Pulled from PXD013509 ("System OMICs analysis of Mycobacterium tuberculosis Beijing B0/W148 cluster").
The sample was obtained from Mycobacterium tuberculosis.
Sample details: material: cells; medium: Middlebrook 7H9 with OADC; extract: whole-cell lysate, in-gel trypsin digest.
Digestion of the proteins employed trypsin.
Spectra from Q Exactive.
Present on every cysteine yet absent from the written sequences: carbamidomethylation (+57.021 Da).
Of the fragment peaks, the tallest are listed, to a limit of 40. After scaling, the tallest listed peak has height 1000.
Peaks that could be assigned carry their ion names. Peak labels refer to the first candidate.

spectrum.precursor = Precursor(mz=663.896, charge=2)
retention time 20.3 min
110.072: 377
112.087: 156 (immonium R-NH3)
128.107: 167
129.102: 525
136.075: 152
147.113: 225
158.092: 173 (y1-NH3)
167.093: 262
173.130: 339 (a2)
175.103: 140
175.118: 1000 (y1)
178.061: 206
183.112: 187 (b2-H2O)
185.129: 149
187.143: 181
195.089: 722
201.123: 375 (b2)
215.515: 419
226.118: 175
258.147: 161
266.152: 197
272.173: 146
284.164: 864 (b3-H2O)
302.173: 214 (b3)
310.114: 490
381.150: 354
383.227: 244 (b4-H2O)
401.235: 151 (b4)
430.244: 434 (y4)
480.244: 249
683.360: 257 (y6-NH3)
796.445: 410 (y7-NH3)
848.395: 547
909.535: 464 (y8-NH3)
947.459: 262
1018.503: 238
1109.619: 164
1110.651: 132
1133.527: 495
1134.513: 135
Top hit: VTTVILNRPASR
Match confidence: highly likely, 90%
Runners-up: none close
Mods: none | Explained intensity: 42% | Order not shown by the fragments: V1-T2, I5-R8, P9-S11